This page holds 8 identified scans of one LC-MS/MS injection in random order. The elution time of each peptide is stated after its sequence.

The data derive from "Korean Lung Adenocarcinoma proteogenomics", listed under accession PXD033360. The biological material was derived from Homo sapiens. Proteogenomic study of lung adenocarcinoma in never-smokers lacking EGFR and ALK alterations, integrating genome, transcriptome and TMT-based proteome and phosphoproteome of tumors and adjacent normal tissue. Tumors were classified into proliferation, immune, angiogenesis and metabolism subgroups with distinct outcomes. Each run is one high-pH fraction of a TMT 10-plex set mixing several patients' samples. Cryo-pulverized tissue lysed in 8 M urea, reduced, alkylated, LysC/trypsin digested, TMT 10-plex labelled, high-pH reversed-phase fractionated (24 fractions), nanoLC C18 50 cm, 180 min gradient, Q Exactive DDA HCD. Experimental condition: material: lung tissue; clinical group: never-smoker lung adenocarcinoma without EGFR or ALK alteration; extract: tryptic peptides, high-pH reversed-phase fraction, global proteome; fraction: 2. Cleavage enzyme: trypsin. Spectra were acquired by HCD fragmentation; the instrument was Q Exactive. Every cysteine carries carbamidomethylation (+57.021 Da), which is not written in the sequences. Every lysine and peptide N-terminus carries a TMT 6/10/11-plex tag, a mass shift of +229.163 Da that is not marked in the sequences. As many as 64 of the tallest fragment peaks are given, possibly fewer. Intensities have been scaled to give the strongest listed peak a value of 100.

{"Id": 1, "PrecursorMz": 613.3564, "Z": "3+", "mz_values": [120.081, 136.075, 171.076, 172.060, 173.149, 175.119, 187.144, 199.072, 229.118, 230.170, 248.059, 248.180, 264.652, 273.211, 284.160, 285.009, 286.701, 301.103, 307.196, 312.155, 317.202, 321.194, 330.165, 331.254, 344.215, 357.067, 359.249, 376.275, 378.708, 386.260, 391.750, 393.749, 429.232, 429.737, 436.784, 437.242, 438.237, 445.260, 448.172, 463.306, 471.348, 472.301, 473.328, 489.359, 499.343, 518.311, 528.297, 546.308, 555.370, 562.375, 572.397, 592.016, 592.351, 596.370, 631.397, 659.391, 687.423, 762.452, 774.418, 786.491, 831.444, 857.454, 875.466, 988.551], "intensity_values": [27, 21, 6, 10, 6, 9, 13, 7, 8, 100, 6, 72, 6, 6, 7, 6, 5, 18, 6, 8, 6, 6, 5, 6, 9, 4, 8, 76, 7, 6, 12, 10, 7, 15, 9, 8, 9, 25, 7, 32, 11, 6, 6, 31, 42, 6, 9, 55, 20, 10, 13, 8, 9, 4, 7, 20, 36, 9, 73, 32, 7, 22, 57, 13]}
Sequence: SQTIDTIVDM(+15.99)IK [90%]
What each peak is: 230.170 [tag ion], 312.155 [int(TID-H2O)], 317.202 [b1], 330.165 [int(TID)], 359.249 [y1-NH3], 376.275 [y1], 429.232 [int(DTIV)], 445.260 [b2], 471.348 [y2-H2O], 489.359 [y2], 518.311 [a3], 528.297 [b3-H2O], 546.308 [b3], 572.397 [y3-CH4SO], 592.016 [parent-CH4SO^3], 592.351 [parent-CH4SO^3+i], 631.397 [a4], 659.391 [b4], 687.423 [y4-CH4SO], 774.418 [b5], 786.491 [y5-CH4SO], 857.454 [b6-H2O], 875.466 [b6], 988.551 [b7]
RT (min): 146.6

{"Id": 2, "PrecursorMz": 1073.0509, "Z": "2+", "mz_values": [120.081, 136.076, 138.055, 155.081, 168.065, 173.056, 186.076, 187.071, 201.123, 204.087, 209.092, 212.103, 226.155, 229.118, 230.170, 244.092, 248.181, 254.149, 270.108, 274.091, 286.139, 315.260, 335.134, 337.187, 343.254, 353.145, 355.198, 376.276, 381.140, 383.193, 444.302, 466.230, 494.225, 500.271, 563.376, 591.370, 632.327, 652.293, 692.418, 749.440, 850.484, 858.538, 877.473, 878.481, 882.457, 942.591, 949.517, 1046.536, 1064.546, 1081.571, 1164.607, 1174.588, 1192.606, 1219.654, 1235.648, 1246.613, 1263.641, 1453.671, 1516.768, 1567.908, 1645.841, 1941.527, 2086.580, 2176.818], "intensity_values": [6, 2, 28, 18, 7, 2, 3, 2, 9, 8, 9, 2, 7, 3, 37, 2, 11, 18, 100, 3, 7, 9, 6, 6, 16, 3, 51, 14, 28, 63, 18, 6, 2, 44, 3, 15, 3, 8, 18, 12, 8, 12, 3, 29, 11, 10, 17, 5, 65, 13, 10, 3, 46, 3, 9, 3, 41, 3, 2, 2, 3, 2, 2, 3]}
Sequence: ITFTGEADQAPGVEPGDIV [99%]
What each peak is: 120.081 [immonium F], 155.081 [int(PG)], 173.056 [int(GD)], 187.071 [int(GE)], 201.123 [int(VE-CO)], 229.118 [int(VE)], 230.170 [tag ion], 244.092 [int(DQ)], 254.149 [int(PGV)], 270.108 [int(PGD)], 286.139 [int(GVE)], 315.260 [a1], 343.254 [b1], 383.193 [int(PGVE)], 444.302 [b2], 500.271 [y5], 563.376 [a3], 591.370 [b3], 692.418 [b4], 749.440 [b5], 850.484 [a6], 878.481 [b6], 882.457 [y9], 949.517 [b7], 1046.536 [b8-H2O], 1064.546 [b8], 1164.607 [a9], 1174.588 [b9-H2O], 1192.606 [b9], 1235.648 [a10], 1246.613 [b10-NH3], 1263.641 [b10], 1453.671 [y15], 1645.841 [b14]
RT (min): 171.6

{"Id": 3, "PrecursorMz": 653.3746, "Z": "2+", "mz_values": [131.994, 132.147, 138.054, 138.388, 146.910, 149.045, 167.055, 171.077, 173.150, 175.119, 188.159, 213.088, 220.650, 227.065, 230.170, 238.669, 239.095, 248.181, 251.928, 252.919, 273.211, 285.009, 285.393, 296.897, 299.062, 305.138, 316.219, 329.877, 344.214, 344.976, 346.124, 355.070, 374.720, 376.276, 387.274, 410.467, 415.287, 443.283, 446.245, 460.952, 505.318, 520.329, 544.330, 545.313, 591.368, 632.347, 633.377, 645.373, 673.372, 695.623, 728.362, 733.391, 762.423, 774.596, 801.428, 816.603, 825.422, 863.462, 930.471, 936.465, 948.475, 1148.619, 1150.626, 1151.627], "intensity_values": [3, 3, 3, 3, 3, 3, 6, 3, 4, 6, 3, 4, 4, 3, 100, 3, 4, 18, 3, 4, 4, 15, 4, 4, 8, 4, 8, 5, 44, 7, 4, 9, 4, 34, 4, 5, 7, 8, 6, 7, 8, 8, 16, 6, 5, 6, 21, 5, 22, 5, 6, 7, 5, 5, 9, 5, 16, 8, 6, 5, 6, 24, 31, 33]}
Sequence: NVTEQEK [99%]
What each peak is: 230.170 [tag ion], 316.219 [a1], 344.214 [b1], 376.276 [y1], 415.287 [a2], 443.283 [b2], 505.318 [y2], 544.330 [b3], 633.377 [y3], 645.373 [a4], 673.372 [b4], 762.423 [y4], 801.428 [b5], 863.462 [y5], 930.471 [b6]
RT (min): 82.0

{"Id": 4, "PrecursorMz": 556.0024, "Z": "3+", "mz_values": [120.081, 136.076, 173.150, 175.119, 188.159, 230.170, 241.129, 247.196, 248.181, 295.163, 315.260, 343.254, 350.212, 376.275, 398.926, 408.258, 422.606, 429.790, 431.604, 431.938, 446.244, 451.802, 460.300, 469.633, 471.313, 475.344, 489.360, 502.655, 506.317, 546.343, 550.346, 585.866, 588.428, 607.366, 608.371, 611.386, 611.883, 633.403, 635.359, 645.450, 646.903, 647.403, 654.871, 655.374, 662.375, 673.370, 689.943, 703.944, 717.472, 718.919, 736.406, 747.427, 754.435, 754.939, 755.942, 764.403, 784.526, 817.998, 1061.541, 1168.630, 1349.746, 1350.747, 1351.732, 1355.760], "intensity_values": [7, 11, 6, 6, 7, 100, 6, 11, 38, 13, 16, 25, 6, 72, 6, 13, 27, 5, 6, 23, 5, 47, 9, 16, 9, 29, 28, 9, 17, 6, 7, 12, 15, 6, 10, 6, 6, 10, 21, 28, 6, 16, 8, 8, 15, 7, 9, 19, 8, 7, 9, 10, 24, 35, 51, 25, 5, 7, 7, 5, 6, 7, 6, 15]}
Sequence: IYEETRGVLK [99%]
What each peak is: 136.076 [immonium Y], 230.170 [tag ion], 315.260 [a1], 343.254 [b1], 376.275 [y1], 451.802 [y6^2], 489.360 [y2], 506.317 [b2], 588.428 [y3], 607.366 [a3], 635.359 [b3], 645.450 [y4], 662.375 [y9^2], 736.406 [a4], 764.403 [b4], 784.526 [y5-NH3], 1061.541 [b7-NH3]
RT (min): 121.1

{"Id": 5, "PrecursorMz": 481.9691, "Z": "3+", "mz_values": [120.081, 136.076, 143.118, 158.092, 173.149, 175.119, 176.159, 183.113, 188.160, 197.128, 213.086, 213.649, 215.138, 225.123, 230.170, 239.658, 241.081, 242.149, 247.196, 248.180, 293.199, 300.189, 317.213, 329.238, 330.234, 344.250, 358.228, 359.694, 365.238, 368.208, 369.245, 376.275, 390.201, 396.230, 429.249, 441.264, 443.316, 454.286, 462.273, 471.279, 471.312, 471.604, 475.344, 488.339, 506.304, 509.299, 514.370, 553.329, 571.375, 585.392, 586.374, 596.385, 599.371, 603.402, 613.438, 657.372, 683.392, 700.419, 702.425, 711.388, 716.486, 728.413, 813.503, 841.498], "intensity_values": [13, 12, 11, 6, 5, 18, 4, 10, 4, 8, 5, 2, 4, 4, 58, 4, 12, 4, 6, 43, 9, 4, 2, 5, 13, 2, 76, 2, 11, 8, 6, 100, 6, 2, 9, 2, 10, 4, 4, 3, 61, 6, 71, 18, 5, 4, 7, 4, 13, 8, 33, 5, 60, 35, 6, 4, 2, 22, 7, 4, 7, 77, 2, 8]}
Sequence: QLQELQVK [99%]
What each peak is: 230.170 [tag ion], 242.149 [int(LQ)], 330.234 [a1], 358.228 [b1], 376.275 [y1], 443.316 [a2], 454.286 [b2-NH3], 471.312 [b2], 475.344 [y2], 571.375 [a3], 585.392 [y3-H2O], 586.374 [y3-NH3], 599.371 [b3], 603.402 [y3], 700.419 [a4], 711.388 [b4-NH3], 716.486 [y4], 728.413 [b4], 813.503 [a5], 841.498 [b5]
RT (min): 126.2

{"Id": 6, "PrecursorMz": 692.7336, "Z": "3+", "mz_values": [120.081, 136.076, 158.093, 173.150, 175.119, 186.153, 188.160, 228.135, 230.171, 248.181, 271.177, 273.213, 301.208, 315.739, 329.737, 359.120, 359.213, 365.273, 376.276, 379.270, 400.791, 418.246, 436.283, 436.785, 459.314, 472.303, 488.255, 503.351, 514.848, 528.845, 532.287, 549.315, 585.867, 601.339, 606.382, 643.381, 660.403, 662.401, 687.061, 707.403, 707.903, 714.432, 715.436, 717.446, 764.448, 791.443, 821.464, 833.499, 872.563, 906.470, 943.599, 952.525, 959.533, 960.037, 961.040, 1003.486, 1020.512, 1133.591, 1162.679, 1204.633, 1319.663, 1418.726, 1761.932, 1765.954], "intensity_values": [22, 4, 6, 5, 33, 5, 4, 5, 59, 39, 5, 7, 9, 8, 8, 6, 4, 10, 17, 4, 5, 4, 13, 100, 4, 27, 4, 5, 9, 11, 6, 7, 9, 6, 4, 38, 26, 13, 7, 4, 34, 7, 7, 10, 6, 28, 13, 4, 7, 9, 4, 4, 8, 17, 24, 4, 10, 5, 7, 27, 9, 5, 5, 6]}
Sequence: AKVDALNDEINFLR [99%]
What each peak is: 120.081 [immonium F], 158.093 [y1-NH3], 175.119 [y1], 228.135 [int(LN)], 230.171 [tag ion], 271.177 [y2-NH3], 273.213 [a1], 301.208 [b1], 329.737 [b2^2], 359.120 [int(NDE)], 379.270 [b3^2], 418.246 [y3-NH3], 436.785 [b4^2], 472.303 [b5^2], 528.845 [b6^2], 532.287 [y4-NH3], 549.315 [y4], 585.867 [b7^2], 643.381 [b8^2], 662.401 [y5], 687.061 [parent-NH3^3], 707.903 [b9^2], 764.448 [b10^2], 791.443 [y6], 821.464 [b11^2], 872.563 [b4], 906.470 [y7], 943.599 [b5], 1003.486 [y8-NH3], 1020.512 [y8], 1133.591 [y9], 1204.633 [y10], 1319.663 [y11], 1418.726 [y12]
RT (min): 153.5

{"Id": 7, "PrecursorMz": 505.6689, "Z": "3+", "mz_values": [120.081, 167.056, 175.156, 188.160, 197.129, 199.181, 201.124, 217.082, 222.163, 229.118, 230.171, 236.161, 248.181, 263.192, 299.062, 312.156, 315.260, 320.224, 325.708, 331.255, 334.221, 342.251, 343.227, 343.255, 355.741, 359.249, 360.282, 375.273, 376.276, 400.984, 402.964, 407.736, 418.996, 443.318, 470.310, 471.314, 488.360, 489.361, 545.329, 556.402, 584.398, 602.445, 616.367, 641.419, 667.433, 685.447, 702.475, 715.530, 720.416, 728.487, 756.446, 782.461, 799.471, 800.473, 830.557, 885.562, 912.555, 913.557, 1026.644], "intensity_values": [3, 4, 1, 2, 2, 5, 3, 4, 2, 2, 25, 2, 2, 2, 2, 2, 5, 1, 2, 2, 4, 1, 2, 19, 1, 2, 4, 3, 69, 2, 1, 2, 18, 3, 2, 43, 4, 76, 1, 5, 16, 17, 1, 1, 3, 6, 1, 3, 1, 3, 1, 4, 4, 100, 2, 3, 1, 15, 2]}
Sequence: LQLTDLLIK [99%]
What each peak is: 201.124 [int(DL-CO)], 217.082 [int(TD)], 229.118 [int(DL)], 230.171 [tag ion], 315.260 [a1], 343.255 [b1], 359.249 [y1-NH3], 376.276 [y1], 443.318 [a2], 471.314 [b2], 489.361 [y2], 556.402 [a3], 584.398 [b3], 602.445 [y3], 667.433 [b4-H2O], 685.447 [b4], 715.530 [y4], 782.461 [b5-H2O], 800.473 [b5], 830.557 [y5], 885.562 [a6], 913.557 [b6], 1026.644 [b7]
RT (min): 172.2

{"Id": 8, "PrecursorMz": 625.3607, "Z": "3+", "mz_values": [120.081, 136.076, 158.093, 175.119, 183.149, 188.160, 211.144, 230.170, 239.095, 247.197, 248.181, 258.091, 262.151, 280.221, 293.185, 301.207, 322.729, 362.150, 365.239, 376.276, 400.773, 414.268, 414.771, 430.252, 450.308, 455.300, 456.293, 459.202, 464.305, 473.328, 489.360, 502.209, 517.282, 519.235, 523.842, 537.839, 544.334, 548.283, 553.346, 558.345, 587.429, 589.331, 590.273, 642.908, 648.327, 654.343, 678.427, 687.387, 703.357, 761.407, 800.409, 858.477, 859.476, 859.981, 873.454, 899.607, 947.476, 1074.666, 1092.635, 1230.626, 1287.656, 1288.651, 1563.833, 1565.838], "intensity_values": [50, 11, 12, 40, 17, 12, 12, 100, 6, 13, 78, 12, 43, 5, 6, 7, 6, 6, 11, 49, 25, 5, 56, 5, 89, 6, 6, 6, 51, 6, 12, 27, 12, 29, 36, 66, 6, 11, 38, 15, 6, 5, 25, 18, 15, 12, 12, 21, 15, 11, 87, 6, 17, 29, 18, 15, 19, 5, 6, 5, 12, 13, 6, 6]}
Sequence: KGPSVFPLAPCSR [99%]
What each peak is: 120.081 [immonium F], 158.093 [y1-NH3], 175.119 [y1], 183.149 [int(PL-CO)], 211.144 [int(PL)], 230.170 [tag ion], 258.091 [int(PC)], 262.151 [y2], 322.729 [b2^2], 414.771 [b4^2], 455.300 [b5-H2O^2], 464.305 [b5^2], 502.209 [y4-NH3], 519.235 [y4], 537.839 [b6^2], 587.429 [b1], 590.273 [y5], 642.908 [b8^2], 678.427 [b9^2], 703.357 [y6], 800.409 [y7], 947.476 [y8], 1074.666 [b6], 1230.626 [y11], 1287.656 [y12], 1288.651 [y12+i]
RT (min): 127.6